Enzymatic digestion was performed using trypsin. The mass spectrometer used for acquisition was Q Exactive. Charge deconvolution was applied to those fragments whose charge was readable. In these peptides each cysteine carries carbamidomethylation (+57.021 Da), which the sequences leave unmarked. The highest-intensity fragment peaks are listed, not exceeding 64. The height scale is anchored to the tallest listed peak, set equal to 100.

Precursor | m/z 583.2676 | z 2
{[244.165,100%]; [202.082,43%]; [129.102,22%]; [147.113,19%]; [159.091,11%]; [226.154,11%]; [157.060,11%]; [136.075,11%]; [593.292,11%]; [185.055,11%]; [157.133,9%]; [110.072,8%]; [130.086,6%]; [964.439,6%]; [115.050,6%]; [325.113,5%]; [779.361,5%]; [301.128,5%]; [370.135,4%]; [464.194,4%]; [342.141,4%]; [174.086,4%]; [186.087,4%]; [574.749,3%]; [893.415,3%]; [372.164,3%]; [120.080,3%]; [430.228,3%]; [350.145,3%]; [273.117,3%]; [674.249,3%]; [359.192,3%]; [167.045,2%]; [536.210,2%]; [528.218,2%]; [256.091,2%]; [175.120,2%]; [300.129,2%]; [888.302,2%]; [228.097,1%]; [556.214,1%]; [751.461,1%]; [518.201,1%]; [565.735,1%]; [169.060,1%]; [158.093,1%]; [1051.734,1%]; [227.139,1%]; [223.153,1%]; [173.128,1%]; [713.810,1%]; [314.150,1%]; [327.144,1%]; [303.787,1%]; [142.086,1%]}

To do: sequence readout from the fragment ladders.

Precursor at m/z 583.2676 and 2+, hence neutral mass 1164.521 Da.

The y ions, taken from the C-terminus, build up from water plus a proton (19.018):
y1 147.113: +128.095 = K
y2 244.165: +97.052 = P
y3 359.192: +115.027 = D
y4 430.228: +71.036 = A
y5 593.292: +163.064 = Y
y6 779.361: +186.069 = W
y7 893.415: +114.054 = N
y8 964.439: +71.024 = A
From the last y ion to the whole peptide (MH+): 201.09 = tentatively N + S, order unknown

Series: b; read from: N-terminus; start: a proton (1.007):
b2 202.082: +201.075 = tentatively N + S, order unknown
b3 273.117: +71.035 = A

Reading, N- to C-terminus: (201.075 Da)ANWYADPK (unresolved stretches are given as masses).

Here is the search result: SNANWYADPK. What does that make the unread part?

Gap 201.075 -> SN (201.075)
Calculated mass 1164.520 Da; observed 1164.521 Da.

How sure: 0.99
Explained peaks: 147.113 y1 +K, 244.165 y2 +P, 359.192 y3 +D, 430.228 y4 +A, 593.292 y5 +Y, 779.361 y6 +W, 893.415 y7 +N, 964.439 y8 +A, 202.082 b2 +SN, 273.117 b3 +A, 129.102 y1-18, 130.086 y1-17, 226.154 y2-18, 227.139 y2-17, 185.055 b2-17, 256.091 b3-17, 370.135 b4-17, 556.214 b5-17, 174.086 a2, 574.749 prec-17^2, 158.093 internal NA-28, 186.087 internal NA, 300.129 internal NAN, 301.128 internal NW, 372.164 internal ANW, 464.194 internal NWY, 536.210 internal WYAD, 136.075 imm. Y, 159.091 imm. W